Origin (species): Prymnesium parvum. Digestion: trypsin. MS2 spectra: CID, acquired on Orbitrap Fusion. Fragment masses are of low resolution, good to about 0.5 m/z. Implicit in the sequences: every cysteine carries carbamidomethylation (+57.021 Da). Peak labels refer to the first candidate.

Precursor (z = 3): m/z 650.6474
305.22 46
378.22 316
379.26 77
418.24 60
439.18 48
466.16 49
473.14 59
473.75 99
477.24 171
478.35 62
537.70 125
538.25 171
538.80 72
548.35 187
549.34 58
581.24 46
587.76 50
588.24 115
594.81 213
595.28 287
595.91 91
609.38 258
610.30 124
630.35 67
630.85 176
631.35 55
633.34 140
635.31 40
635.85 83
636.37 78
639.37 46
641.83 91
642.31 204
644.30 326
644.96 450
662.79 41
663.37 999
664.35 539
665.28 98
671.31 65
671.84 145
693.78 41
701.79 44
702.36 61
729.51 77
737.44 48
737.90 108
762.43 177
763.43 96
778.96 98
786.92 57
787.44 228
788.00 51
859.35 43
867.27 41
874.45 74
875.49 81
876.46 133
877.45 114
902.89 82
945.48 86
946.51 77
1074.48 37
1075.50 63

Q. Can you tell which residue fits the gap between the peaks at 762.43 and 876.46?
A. With a residue mass of 114.04, asparagine (N) matches the gap of 114.03.

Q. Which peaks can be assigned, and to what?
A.
| m/z | ion |
|---|---|
| 378.22 | y3 +CAK |
| 477.24 | y4 +V |
| 548.35 | y5 +A |
| 663.37 | y6 +D |
| 762.43 | y7 +V |
| 876.46 | y8 +N |
| 671.31 | y13++ |
| 439.18 | b4 |
| 609.38 | b6 +GL |
| 305.22 | b6++ |
| 945.48 | b10 |
| 1074.48 | b11 +E |
| 537.70 | b11++ |
| 595.28 | b12++ +N |
| 644.30 | b13++ +V |
| 701.79 | b14++ +D |
| 737.44 | b15++ +A |
| 786.92 | b16++ +V |
| 902.89 | b18++ +CA |
| 379.26 | y3 isotope |
| 478.35 | y4 isotope |
| 549.34 | y5 isotope |
| 610.30 | b6 isotope |
| 664.35 | y6 isotope |
| 763.43 | y7 isotope |

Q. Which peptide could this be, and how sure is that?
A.
#1 SDVHGLPPAAENVDAVCAK, probability 99%

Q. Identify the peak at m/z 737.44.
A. m/z 737.44 is due to b15++, that is, the first 15 residues (SDVHGLPPAAENVDA), charge 2+.

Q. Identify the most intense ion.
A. The annotation at m/z 663.37 is y6, which stands for the last 6 residues (DAVCAK), charge 1+.